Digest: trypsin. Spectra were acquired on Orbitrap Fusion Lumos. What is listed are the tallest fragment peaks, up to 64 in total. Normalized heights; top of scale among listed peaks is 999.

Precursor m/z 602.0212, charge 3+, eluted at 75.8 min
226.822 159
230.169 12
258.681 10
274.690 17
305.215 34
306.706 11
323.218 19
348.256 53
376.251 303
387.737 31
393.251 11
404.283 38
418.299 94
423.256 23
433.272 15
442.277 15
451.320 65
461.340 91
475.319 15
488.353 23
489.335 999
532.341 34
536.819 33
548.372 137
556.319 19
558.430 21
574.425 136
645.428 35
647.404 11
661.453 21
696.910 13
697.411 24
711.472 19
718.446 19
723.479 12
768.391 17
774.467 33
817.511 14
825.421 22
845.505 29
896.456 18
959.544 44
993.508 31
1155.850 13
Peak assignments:
451.320 → y1+
376.251 → b1+
475.319 → b2+
774.467 → b5+
845.505 → b6+
959.544 → b7+
348.256 → a1+
817.511 → a6+
305.215 → cleaved tag
Call: [TMTpro]-AVVQ[Deamidated]AANGHTVK[TMTpro] - 0.75; alternatively [TMTpro]-AVVQAAN[Deamidated]GHTVK[TMTpro] - 0.20
Organism: Bdellovibrio bacteriovorus